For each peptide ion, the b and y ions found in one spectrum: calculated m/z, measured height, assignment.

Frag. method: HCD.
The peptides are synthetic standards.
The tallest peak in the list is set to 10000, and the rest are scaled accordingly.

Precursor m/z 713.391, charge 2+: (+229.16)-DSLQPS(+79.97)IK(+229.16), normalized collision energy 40
345.197 [5000] = b1, 376.276 [5698] = y1, 432.229 [6099] = b2, 489.360 [2300] = y2, 545.313 [6699] = b3
673.372 [10000] = b4

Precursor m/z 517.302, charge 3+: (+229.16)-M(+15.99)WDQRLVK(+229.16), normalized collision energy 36
376.276 [1100] = y1, 377.206 [100] = b1, 436.798 [10000] = y5^2, 475.344 [900] = y2, 587.351 [200] = y7^2
588.428 [800] = y3, 678.312 [1000] = b3

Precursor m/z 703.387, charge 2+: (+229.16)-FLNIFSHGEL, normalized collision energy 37
132.102 [200] = y1, 318.166 [100] = y3, 377.239 [2400] = b1, 455.225 [2900] = y4, 490.323 [2300] = b2
542.257 [1100] = y5, 544.808 [1400] = b7^2, 573.319 [3201] = b8^2, 604.366 [10000] = b3, 637.840 [1700] = b9^2
689.325 [400] = y6, 717.450 [8501] = b4, 864.518 [5400] = b5, 951.550 [6099] = b6

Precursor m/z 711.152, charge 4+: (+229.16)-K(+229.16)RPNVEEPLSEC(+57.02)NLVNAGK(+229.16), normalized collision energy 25
309.692 [500] = y4^2, 359.226 [400] = y5^2, 376.276 [500] = y1, 415.768 [100] = y6^2, 433.297 [4900] = y2
504.334 [2700] = y3, 580.002 [500] = b11^3, 591.872 [100] = b6^2, 618.377 [10000] = y4, 633.345 [1000] = b12^3
656.393 [500] = b7^2, 671.359 [6499] = b13^3, 709.054 [8301] = b14^3, 717.446 [3201] = y5, 742.077 [2300] = b15^3
761.461 [1000] = b9^2, 780.091 [1600] = b16^3, 803.770 [2900] = b17^3, 804.977 [500] = b10^2, 830.530 [200] = y6
869.499 [1500] = b11^2, 944.573 [100] = y7, 949.514 [700] = b12^2, 1006.535 [3999] = b13^2, 1063.077 [2500] = b14^2
1104.603 [200] = y8, 1112.612 [800] = b15^2

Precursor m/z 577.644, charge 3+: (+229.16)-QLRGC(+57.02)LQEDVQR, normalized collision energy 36
175.119 [2791] = y1, 303.178 [349] = y2, 314.211 [581] = b3^2, 342.721 [465] = b4^2, 358.229 [698] = b1
402.246 [3838] = y3, 422.737 [349] = b5^2, 471.313 [581] = b2, 479.279 [581] = b6^2, 517.273 [930] = y4
543.308 [930] = b7^2, 607.829 [1047] = b8^2, 646.315 [1279] = y5, 665.343 [10000] = b9^2, 687.351 [349] = y11^2
714.877 [1279] = b10^2, 774.374 [1279] = y6, 778.906 [1279] = b11^2, 887.458 [581] = y7, 1104.510 [581] = y9
1329.678 [349] = b9, 1428.747 [116] = b10

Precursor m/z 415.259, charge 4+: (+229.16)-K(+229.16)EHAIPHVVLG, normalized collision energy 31
189.123 [1000] = y2, 285.181 [400] = b3^3, 308.860 [400] = b4^3, 346.555 [1000] = b5^3, 358.739 [600] = b2^2
378.906 [500] = b6^3, 424.592 [4900] = b7^3, 427.268 [1801] = b3^2, 457.615 [500] = b8^3, 462.787 [3401] = b4^2
519.329 [10000] = b5^2, 567.855 [600] = b6^2, 621.372 [100] = y6, 636.385 [2200] = b7^2, 1037.651 [200] = b5

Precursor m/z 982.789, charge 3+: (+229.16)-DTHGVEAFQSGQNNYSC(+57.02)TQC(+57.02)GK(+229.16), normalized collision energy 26
345.197 [1035] = b1, 370.200 [345] = b5^2, 376.276 [690] = y1, 433.297 [2759] = y2, 434.722 [1035] = b6^2
470.240 [2759] = b7^2, 535.252 [345] = y7^2, 543.775 [1379] = b8^2, 583.304 [1035] = b3, 593.328 [3447] = y3
607.804 [2759] = b9^2, 640.325 [345] = b4, 651.320 [1379] = b10^2, 673.805 [690] = y9^2, 721.386 [2413] = y4
730.827 [690] = y10^2, 739.394 [1035] = b5, 743.860 [2413] = b12^2, 800.881 [2069] = b13^2, 822.434 [2759] = y5
857.903 [4482] = b14^2, 866.883 [345] = y13^2, 868.436 [1035] = b6, 930.912 [2069] = y14^2, 939.434 [6206] = b15^2
982.950 [10000] = b16^2, 1004.446 [345] = y15^2, 1069.497 [6553] = y7, 1086.542 [1035] = b8, 1177.519 [690] = b19^2
1214.600 [1379] = b9, 1232.560 [1379] = y8, 1301.632 [690] = b10, 1346.603 [1035] = y9, 1460.646 [690] = y10

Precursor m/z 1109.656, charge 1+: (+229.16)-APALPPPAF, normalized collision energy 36
237.123 [300] = y2, 301.207 [5298] = b1, 334.176 [2100] = y3, 398.260 [1400] = b2, 431.229 [9502] = y4
469.297 [10000] = b3, 528.282 [3601] = y5, 582.381 [5601] = b4, 679.434 [300] = b5

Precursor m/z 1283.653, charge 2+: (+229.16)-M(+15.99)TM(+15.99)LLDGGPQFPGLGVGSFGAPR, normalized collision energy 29
272.172 [1389] = y2, 343.209 [278] = y3, 377.206 [1111] = b1, 400.230 [833] = y4, 478.253 [555] = b2
547.299 [555] = y5, 625.289 [555] = b3, 634.331 [278] = y6, 691.352 [1389] = y7, 738.373 [555] = b4
790.421 [555] = y8, 847.442 [1666] = y9, 851.457 [1111] = b5, 960.526 [555] = y10, 966.484 [4722] = b6
1017.548 [833] = y11, 1023.505 [555] = b7, 1080.527 [833] = b8, 1114.600 [7778] = y12, 1261.669 [1945] = y13
1305.638 [555] = b10, 1389.727 [833] = y14, 1452.706 [1945] = b11, 1486.780 [2222] = y15, 1543.802 [1111] = y16
1600.823 [10000] = y17, 1715.850 [1945] = y18, 1719.865 [278] = b14, 1828.934 [1111] = y19, 1942.018 [555] = y20

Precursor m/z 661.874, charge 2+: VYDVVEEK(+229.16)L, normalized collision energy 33
132.102 [200] = y1, 263.139 [2000] = b2, 378.166 [10000] = b3, 423.760 [200] = y5^2, 477.234 [2600] = b4
489.360 [2600] = y2, 576.303 [500] = b5, 618.402 [3601] = y3, 747.445 [8398] = y4, 846.513 [7500] = y5
945.582 [1500] = y6, 1060.609 [2800] = y7, 1223.672 [400] = y8

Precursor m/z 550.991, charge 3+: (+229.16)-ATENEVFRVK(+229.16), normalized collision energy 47
301.207 [5000] = b1, 316.226 [400] = y3^2, 376.276 [10000] = y1, 389.760 [400] = y4^2, 402.255 [4099] = b2
439.295 [1700] = y5^2, 475.344 [7100] = y2, 503.816 [200] = y6^2, 531.298 [7500] = b3, 560.837 [800] = y7^2
588.814 [800] = b8^2, 625.359 [200] = y8^2, 631.445 [200] = y3, 645.341 [8198] = b4, 675.883 [900] = y9^2
774.383 [6899] = b5, 778.514 [400] = y4, 873.452 [1200] = b6, 877.582 [300] = y5, 1020.520 [500] = b7
1120.668 [300] = y7, 1350.758 [200] = y9

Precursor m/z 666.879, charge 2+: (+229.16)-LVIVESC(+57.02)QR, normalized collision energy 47
175.119 [5698] = y1, 303.178 [1400] = y2, 343.254 [10000] = b1, 442.323 [10000] = b2, 463.208 [800] = y3
550.240 [3501] = y4, 555.407 [7798] = b3, 654.475 [2800] = b4, 679.283 [700] = y5, 778.351 [900] = y6
783.518 [1400] = b5, 870.550 [200] = b6, 891.435 [1000] = y7, 990.504 [900] = y8